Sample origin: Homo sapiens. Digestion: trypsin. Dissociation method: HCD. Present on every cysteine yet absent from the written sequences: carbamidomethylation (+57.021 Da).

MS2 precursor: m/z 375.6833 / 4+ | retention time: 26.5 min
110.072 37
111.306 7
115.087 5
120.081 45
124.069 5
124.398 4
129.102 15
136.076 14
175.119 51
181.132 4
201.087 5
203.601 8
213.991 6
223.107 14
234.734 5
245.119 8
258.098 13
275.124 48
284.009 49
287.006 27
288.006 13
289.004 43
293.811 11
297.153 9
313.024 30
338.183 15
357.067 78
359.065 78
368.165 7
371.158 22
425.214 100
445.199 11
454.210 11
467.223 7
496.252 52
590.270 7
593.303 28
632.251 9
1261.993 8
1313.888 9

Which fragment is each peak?
y1 +R	175.119
y2 +Y	338.183
y3 +S	425.214
y4 +A	496.252
y5 +P	593.303
y5^2	297.153
b2 +HH	275.124
b5 +NQD	632.251
b7^2 +KF	454.210
b3-H2O	371.158
immonium H	110.072
immonium F	120.081
immonium Y	136.076

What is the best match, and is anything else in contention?
HHNQDKFPASYR
Assignment confidence: very strong, 99%

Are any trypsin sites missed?
Number missed: 1, directly after K6.

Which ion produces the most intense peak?
The annotation at m/z 425.214 is y3, which stands for the last 3 residues (SYR), charge 1+.